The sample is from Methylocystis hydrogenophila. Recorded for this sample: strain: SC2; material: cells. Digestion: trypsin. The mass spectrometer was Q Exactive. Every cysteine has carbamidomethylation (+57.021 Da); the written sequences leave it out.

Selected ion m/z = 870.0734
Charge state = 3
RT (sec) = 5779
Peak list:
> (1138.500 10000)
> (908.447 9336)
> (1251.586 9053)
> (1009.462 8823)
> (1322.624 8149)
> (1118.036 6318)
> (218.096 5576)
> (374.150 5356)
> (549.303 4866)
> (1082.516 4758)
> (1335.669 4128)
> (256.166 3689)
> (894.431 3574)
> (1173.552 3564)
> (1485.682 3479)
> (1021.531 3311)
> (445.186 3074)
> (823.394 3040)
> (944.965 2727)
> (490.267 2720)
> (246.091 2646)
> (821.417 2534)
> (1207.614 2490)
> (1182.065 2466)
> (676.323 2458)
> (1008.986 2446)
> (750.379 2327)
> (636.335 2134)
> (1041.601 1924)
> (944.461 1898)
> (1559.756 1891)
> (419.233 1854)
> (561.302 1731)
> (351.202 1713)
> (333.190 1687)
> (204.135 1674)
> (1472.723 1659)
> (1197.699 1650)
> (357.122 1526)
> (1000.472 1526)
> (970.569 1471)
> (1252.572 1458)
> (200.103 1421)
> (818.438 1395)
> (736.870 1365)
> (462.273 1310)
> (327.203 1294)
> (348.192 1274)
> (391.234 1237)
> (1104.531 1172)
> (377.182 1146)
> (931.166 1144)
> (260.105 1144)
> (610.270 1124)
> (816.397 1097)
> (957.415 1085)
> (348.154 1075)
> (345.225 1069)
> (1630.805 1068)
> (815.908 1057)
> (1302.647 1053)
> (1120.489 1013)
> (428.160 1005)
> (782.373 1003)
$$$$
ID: NMQAFEAWASHGAWISANSPTFGK (high)
Modified residues: none
Molecular formula: C118H166N32O34S
Error: +0.7 ppm
Stretches of unproven order: N1-M2, A7-W8, G12-A13, P20-T21, G23-K24
Ion assignments: 200.103 = int. QA, 204.135 = y2, 218.096 = a2, 246.091 = b2, 260.105 = int. MQ, 333.190 = y3-H2O, 348.154 = int. AFE, 351.202 = y3, 357.122 = b3-NH3, 374.150 = b3, 428.160 = b4-NH3, 445.186 = b4, 549.303 = y5, 636.335 = y6, 736.870 = y14^2, 750.379 = y7, 815.908 = y16^2, 821.417 = y8, 908.447 = y9, 944.461 = y18^2, 944.965 = y18^2 13C, 1000.472 = y19-NH3^2, 1008.986 = y19^2, 1021.531 = y10, 1082.516 = y20^2, 1118.036 = y21^2, 1173.552 = y22-NH3^2, 1182.065 = y22^2, 1207.614 = y11, 1335.669 = y13, 1472.723 = y14, 1559.756 = y15, 1630.805 = y16